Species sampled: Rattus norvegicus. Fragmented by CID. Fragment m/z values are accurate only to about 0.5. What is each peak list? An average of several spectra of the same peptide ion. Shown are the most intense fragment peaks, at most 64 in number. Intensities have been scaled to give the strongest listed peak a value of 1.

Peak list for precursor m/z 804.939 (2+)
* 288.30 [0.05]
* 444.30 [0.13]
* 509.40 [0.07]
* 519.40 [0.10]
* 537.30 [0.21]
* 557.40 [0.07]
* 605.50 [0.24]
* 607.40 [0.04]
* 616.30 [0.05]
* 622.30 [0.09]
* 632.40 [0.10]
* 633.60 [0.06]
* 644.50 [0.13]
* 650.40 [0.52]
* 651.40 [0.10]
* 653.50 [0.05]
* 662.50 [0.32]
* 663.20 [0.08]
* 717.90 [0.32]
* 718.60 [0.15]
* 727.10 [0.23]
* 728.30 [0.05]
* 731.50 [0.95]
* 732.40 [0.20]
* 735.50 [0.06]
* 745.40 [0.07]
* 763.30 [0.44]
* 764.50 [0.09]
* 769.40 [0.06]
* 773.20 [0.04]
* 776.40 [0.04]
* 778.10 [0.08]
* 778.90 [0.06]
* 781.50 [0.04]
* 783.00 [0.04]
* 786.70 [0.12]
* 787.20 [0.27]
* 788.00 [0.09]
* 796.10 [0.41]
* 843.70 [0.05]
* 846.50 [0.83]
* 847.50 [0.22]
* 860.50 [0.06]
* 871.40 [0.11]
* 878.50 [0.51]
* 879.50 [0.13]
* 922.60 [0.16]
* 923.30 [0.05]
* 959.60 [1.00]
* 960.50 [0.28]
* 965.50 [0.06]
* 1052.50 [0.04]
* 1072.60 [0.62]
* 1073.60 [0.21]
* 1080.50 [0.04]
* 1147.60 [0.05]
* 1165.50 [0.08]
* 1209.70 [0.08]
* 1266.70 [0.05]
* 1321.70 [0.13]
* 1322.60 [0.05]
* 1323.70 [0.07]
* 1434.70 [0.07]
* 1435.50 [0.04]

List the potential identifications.
  GVEGGHLIDSSLGVLR (99%)

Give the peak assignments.
288.30 y2 | 444.30 y4 | 509.40 a6 | 519.40 b6-H2O | 537.30 b6 | 557.40 y5 | 605.50 y11++ | 622.30 a7 | 632.40 b7-H2O | 633.60 b7-H2O isotope | 644.50 y6 | 650.40 b7 | 651.40 b7 isotope | 653.50 y13-H2O++ | 662.50 y13++ | 717.90 b15++ or y14-H2O++ | 727.10 y14++ | 731.50 y7 | 732.40 y7 isotope | 735.50 a8 | 745.40 b8-H2O | 776.40 y15++ | 796.10 parent-H2O++ | 846.50 y8 | 847.50 y8 isotope | 860.50 b9-H2O | 878.50 b9 | 879.50 b9 isotope | 959.60 y9 | 960.50 y9 isotope | 965.50 b10 | 1052.50 b11 | 1072.60 y10 | 1073.60 y10 isotope | 1147.60 b12-H2O | 1165.50 b12 | 1209.70 y11 | 1266.70 y12 | 1321.70 b14 | 1322.60 b14 isotope | 1323.70 y13

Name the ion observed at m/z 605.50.
The ion at m/z 605.50 is y11++, corresponding to the last 11 residues (HLIDSSLGVLR), charge 2+.

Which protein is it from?
Dipeptidase 1 (Dpep1, P31430), residues 139 to 154.

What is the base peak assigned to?
m/z 959.60 is y9: the last 9 residues (IDSSLGVLR), charge 1+.